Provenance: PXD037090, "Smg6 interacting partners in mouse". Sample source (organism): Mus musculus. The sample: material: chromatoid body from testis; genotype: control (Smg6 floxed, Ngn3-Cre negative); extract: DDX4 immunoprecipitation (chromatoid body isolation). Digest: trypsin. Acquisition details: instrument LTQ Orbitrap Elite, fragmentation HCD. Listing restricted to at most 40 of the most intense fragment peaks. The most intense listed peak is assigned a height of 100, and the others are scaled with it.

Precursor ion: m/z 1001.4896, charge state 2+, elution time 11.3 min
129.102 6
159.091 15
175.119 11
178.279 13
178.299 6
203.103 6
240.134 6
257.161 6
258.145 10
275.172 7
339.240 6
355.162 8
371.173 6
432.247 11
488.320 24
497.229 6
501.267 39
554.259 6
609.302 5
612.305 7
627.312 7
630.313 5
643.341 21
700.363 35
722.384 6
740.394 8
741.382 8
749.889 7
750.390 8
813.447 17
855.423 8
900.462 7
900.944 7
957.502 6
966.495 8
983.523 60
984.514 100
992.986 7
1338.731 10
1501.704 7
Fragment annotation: y1-18 at 129.102, Imm-W at 159.091, b2 at 203.103, y2-18 at 257.161, y2-17 at 258.145, y2 at 275.172, PLK internal at 339.240, PEQ internal at 355.162, b3-18 at 371.173, y4 at 501.267, y5-18 at 612.305, y5 at 630.313, y6-18 at 740.394, y6-17 at 741.382, y12^2+ at 749.889, y12^2+ iso1 at 750.390, p-17^2+ at 992.986, y11 at 1338.731, b12 at 1501.704
Plausible peptides:
* TTWDC(cam)PLKNQKEPEQK | probable, 90%
Monoisotopic mass: 2000.9626 Da | Cleavages seen: 6 of 15 | Protein match: Tudor domain-containing protein 5 (Tdrd5, Q5VCS6) | Order taken from the database: W3-D4, P6-K11, P13-E14, Q15-K16